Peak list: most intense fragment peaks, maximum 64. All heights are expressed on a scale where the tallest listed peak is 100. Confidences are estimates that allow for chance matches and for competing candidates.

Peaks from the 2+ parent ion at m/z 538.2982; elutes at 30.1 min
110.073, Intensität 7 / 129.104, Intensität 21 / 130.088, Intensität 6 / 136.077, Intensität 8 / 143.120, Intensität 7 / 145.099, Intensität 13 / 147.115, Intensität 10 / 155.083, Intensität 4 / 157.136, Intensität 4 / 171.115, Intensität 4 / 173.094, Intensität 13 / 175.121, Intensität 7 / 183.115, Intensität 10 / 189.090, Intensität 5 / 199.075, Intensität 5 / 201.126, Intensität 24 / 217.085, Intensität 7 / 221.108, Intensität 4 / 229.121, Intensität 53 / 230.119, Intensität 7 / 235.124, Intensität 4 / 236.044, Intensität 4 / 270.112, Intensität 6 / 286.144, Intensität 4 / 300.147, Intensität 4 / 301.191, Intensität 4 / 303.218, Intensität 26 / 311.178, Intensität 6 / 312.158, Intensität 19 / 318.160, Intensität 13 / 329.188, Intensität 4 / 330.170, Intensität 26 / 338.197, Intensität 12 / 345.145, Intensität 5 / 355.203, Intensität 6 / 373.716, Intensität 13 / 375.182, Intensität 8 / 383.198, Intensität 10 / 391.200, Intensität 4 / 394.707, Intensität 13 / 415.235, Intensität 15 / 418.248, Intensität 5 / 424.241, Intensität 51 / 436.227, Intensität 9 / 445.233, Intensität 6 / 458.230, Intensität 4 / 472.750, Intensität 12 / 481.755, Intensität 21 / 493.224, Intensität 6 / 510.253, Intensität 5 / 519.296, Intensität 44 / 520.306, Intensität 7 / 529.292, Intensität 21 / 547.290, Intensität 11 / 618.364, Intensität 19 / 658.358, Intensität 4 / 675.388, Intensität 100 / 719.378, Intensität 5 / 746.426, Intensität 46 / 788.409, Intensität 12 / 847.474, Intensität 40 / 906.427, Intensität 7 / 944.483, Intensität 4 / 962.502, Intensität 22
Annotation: 147.115 -> y1 | 303.218 -> y2 | 418.248 -> y3 | 519.296 -> y4 | 618.364 -> y5 | 675.388 -> y6 | 338.197 -> y6(2+) | 746.426 -> y7 | 373.716 -> y7(2+) | 847.474 -> y8 | 424.241 -> y8(2+) | 962.502 -> y9 | 481.755 -> y9(2+) | 229.121 -> b2 | 330.170 -> b3 | 458.230 -> b5 | 129.104 -> y1-H2O | 130.088 -> y1-NH3 | 658.358 -> y6-NH3 | 329.188 -> y6-H2O(2+) | 415.235 -> y8-H2O(2+) | 472.750 -> y9-H2O(2+) | 312.158 -> b3-H2O | 383.198 -> b4-H2O | 201.126 -> a2 | 529.292 -> prec-H2O(2+) | 145.099 -> internal TA-CO | 155.083 -> internal TA-H2O | 173.094 -> internal TA | 189.090 -> internal DT-CO | 199.075 -> internal DT-H2O | 217.085 -> internal DT | 230.119 -> internal TAG | 345.145 -> internal DTAG
Assignment: LDTAGVTDRK
Estimated confidence: secure
Calculated monoisotopic mass: 1074.5669 Da | Precursor error: +13.8 ppm | Bond coverage: 9 of 9 | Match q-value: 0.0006 | Specificity: one end was not made by the enzyme | Order not shown by the fragments: none

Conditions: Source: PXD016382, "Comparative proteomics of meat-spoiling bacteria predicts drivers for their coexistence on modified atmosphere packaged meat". Recorded for this sample: material: bacterial cells; medium: meat simulation medium; time: exponential growth phase. The digesting enzyme was trypsin. Run on Q Exactive HF-X, fragmented with HCD.